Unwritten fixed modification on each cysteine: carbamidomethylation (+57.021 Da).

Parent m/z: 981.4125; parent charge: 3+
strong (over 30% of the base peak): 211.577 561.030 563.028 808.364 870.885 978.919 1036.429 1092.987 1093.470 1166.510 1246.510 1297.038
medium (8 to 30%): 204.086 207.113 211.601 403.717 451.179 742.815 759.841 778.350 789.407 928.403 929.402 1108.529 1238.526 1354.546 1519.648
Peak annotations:
m/z 403.717: y7(2+)
m/z 1108.529: y10
m/z 742.815: y13(2+)
m/z 778.350: y14(2+)
m/z 870.885: y16(2+)
m/z 928.403: y17(2+)
m/z 978.919: y18(2+)
m/z 1036.429: y19(2+)
m/z 1092.987: y20(2+)
m/z 1166.510: y21(2+)
m/z 1246.510: y22(2+)
m/z 1297.038: y23(2+)
m/z 1354.546: y24(2+)
m/z 451.179: b4
m/z 789.407: y7-NH3
m/z 207.113: a2
Proposed peptide: FSDTCFLDTDGQATCDACAPGYTGRR
Est. probability: 99%
Modified residues: only the fixed ones
Formula: C120H180N36O45S3
Matched intensity: 61%
Cleavages seen: 13 of 25
From protein: Basement membrane-specific heparan sulfate proteoglycan core protein (HSPG2, P98160)
Residues: 825-850

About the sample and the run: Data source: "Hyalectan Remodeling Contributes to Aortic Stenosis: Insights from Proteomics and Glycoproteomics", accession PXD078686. In terms of species, the sample is from Homo sapiens. Digestion protease: trypsin. Acquisition: HCD on Q Exactive HF.